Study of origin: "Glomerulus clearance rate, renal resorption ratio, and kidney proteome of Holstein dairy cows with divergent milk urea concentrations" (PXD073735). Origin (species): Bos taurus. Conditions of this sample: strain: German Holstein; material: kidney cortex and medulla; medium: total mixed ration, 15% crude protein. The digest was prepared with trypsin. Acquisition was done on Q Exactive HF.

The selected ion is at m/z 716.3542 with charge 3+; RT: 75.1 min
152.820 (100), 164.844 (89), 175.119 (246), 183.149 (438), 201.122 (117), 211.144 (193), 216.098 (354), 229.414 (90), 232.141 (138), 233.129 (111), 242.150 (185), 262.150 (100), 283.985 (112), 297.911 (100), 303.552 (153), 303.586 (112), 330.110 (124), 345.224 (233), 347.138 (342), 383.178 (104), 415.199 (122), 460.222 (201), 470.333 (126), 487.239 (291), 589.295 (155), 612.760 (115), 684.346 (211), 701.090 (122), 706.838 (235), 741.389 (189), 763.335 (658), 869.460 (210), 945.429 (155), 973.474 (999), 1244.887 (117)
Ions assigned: 175.119 [y1] | 183.149 [PI-CO internal] | 211.144 [PI internal] | 216.098 [b2] | 232.141 [y2] | 242.150 [LQ internal] | 330.110 [b3-NH3] | 345.224 [y3] | 347.138 [b3] | 460.222 [b4] | 487.239 [y8 2+] | 589.295 [y5] | 684.346 [b6-NH3] | 763.335 [y6] | 973.474 [y8]
First choice: TNMLLQLDGSTPIC[+71.0371]EDIGR
Confidence in the match: 99%
Share of listed intensity explained: 65%; Cleavages seen: 9 of 18; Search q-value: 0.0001; Source protein: Mitochondrial-processing peptidase subunit beta (PMPCB, Q3SZ71); Location: 407-425; Organism: Bos taurus; Residues whose order the peaks leave open: T1-N2, L5-T11, P12-I13, E15-D16